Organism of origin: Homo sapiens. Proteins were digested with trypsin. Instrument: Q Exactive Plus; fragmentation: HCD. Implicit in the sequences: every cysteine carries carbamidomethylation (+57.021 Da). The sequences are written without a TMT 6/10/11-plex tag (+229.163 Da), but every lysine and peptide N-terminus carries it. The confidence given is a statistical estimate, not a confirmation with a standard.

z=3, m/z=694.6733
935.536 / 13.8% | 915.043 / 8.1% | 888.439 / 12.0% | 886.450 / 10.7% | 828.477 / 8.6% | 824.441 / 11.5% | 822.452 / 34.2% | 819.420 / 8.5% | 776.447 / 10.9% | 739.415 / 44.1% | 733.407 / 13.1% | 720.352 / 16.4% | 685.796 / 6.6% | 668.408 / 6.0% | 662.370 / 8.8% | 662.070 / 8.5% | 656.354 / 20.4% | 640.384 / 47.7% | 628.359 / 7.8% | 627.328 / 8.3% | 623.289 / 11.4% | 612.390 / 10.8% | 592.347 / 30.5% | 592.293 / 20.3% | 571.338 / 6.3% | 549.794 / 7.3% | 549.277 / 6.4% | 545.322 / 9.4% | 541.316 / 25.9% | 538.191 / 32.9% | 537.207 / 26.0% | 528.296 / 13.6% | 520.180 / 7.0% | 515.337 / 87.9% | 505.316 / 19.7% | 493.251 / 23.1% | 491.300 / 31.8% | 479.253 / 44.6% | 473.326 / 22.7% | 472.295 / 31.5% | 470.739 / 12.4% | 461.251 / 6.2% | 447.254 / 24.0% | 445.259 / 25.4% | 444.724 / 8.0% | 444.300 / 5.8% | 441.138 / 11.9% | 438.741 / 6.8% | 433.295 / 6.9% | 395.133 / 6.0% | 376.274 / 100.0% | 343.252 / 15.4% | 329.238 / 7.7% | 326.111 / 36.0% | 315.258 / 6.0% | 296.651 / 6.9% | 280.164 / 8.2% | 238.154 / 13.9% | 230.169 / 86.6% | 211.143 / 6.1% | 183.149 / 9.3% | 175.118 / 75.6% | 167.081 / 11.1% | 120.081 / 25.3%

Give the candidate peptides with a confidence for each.
1. GSAM(+15.99)QVS(+79.97)PLM(+15.99)FTDK 0.99

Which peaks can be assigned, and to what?
y1+	376.274
y2+	491.300
y3+	592.347
y4+	739.415
y5+	886.450
b3+	445.259
b4+	592.293
b5+	720.352
b6+	819.420
y5-CH4SO+	822.452
y6-CH4SO+	935.536
y8-H2O++	623.289
b4-CH4SO+	528.296
b5-CH4SO+	656.354
b7-H3PO4+	888.439
int. QVS(+79.97)	395.133
F immonium	120.081
intact tag	230.169